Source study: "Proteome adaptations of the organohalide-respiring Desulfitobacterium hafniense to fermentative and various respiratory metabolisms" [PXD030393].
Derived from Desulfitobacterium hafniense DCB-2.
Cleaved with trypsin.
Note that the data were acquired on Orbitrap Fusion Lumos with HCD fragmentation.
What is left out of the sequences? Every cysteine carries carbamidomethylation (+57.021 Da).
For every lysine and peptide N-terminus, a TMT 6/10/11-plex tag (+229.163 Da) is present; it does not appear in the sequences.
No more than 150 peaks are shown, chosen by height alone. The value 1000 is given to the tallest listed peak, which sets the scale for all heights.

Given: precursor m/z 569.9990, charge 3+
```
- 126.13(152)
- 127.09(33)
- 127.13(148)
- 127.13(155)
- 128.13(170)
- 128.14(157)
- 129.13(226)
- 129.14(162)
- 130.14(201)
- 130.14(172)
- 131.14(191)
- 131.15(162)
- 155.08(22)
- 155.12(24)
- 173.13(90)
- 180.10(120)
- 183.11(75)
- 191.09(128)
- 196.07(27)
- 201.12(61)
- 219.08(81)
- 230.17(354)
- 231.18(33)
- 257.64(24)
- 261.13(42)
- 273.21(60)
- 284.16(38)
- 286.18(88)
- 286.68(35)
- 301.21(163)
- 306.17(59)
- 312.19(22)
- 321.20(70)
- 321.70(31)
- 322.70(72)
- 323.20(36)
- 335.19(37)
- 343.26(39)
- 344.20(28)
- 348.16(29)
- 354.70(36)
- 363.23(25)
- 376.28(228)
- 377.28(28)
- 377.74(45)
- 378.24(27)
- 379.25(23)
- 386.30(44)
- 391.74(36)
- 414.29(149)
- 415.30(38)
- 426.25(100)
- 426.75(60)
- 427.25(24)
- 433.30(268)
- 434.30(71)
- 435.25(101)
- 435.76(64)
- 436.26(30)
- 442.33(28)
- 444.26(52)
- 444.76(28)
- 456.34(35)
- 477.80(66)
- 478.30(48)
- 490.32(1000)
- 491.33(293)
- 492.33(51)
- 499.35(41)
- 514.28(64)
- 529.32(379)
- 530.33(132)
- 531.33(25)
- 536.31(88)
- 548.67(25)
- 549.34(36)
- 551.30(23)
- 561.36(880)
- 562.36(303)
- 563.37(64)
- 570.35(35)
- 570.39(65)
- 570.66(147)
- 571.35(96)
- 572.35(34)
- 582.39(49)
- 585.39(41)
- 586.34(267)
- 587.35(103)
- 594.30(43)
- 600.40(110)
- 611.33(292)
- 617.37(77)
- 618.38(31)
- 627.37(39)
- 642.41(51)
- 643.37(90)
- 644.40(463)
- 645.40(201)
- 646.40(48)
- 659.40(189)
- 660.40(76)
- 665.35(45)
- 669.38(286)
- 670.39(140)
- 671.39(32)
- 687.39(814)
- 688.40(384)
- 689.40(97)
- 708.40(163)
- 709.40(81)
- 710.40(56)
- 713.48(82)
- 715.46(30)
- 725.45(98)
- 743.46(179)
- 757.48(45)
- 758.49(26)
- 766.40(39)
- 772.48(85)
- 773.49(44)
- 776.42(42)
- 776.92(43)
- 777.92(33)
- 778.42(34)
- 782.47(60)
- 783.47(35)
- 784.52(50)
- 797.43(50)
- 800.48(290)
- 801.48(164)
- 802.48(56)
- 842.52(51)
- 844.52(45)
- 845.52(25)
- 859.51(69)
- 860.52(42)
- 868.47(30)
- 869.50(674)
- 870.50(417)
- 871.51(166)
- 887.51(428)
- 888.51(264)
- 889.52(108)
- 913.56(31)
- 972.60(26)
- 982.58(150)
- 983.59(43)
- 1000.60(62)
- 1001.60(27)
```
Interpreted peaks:
* 376.28 = y1 +K
* 433.30 = y2 +G
* 490.32 = y3 +G
* 561.36 = y4 +A
* 708.40 = y5 +M[+15.9949]
* 354.70 = y5 2+
* 301.21 = b1 +A
* 414.29 = b2 +I
* 529.32 = b3 +D
* 586.34 = b4 +G
* 687.39 = b5 +T
* 800.48 = b6 +L
* 887.51 = b7 +S
* 1000.60 = b8 +I
* 644.40 = y5-CH4SO
* 322.70 = y5-CH4SO 2+
* 757.48 = y6-CH4SO
* 844.52 = y7-CH4SO
* 669.38 = b5-H2O
* 782.47 = b6-H2O
* 869.50 = b7-H2O
* 982.58 = b8-H2O
* 273.21 = a1
* 386.30 = a2
* 659.40 = a5
* 772.48 = a6
* 859.51 = a7
* 972.60 = a8
* 548.67 = p-CH4SO 3+
* 173.13 = internal LS-CO
* 183.11 = internal LS-H2O
* 191.09 = internal M[+15.9949]A-CO
* 201.12 = internal LS
* 219.08 = internal M[+15.9949]A
* 261.13 = internal IM[+15.9949]
* 348.16 = internal SIM[+15.9949]
* 230.17 = cleaved tag
* 126.13 = reporter ion
* 127.13 = reporter ion
* 127.13 = reporter ion
* 128.13 = reporter ion
* 128.14 = reporter ion
* 129.13 = reporter ion
* 129.14 = reporter ion
* 130.14 = reporter ion
* 130.14 = reporter ion
* 131.14 = reporter ion
* 131.15 = reporter ion
* 231.18 = cleaved tag iso1
* 323.20 = y5-CH4SO 2+ iso1
* 377.28 = y1 iso1
* 415.30 = b2 iso1
* 434.30 = y2 iso1
* 491.33 = y3 iso1
* 492.33 = y3 iso2
* 530.33 = b3 iso1
* 531.33 = b3 iso2
* 562.36 = y4 iso1
* 563.37 = y4 iso2
* 587.35 = b4 iso1
* 645.40 = y5-CH4SO iso1
* 646.40 = y5-CH4SO iso2
* 660.40 = a5 iso1
* 670.39 = b5-H2O iso1
* 671.39 = b5-H2O iso2
* 688.40 = b5 iso1
* 689.40 = b5 iso2
* 709.40 = y5 iso1
* 710.40 = y5 iso2
* 758.49 = y6-CH4SO iso1
* 773.49 = a6 iso1
* 783.47 = b6-H2O iso1
* 801.48 = b6 iso1
* 802.48 = b6 iso2
* 845.52 = y7-CH4SO iso1
* 860.52 = a7 iso1
* 870.50 = b7-H2O iso1
* 871.51 = b7-H2O iso2
* 888.51 = b7 iso1
* 889.52 = b7 iso2
* 983.59 = b8-H2O iso1
* 1001.60 = b8 iso1
Match: AIDGTLSIM[+15.9949]AGGK, 99%
Calculated mass: 1706.9643 Da; Mass error: +6.4 ppm; Explained intensity: 79%; Backbone bonds with an ion: 12 of 12; Observed mass: 1706.975 Da
Further peaks fit a co-eluting peptide: VGITLACTECK, charge 3, m/z 570.65; its peaks: b3 499.35, y2 536.31, b4 600.40, y3 665.35, b5 713.48, y4 766.40, b6 784.52